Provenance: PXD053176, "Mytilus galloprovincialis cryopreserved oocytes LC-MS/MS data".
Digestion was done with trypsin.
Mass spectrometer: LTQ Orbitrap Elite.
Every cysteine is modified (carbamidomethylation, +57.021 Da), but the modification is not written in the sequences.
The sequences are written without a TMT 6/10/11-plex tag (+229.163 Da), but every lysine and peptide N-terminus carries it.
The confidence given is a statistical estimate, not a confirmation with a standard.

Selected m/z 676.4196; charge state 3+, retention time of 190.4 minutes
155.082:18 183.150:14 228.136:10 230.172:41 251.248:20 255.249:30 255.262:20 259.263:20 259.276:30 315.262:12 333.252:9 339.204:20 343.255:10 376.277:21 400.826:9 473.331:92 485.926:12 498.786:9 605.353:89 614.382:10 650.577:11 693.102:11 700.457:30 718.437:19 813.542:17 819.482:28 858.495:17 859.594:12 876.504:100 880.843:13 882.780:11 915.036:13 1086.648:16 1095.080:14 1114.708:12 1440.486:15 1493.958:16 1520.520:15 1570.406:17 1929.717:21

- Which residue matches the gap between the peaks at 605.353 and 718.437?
  The gap is 113.084, which matches leucine or isoleucine (L/I), residue mass 113.084.

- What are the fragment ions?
  376.277	y1 +K
473.331	y2 +P
700.457	y5 +GGL
813.542	y6 +I
343.255	b1 +L
605.353	b3 +FD
718.437	b4 +L
819.482	b5 +T
876.504	b6 +G
1086.648	b8 +PL
858.495	b6-H2O
315.262	a1
155.082	int(GP)
228.136	int(IGG)
339.204	int(PLQ)
230.172	intact tag

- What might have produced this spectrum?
  1. LFDLTGPLQIGGLPK (0.99)

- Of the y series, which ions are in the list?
  y1, y2, y5 and y6.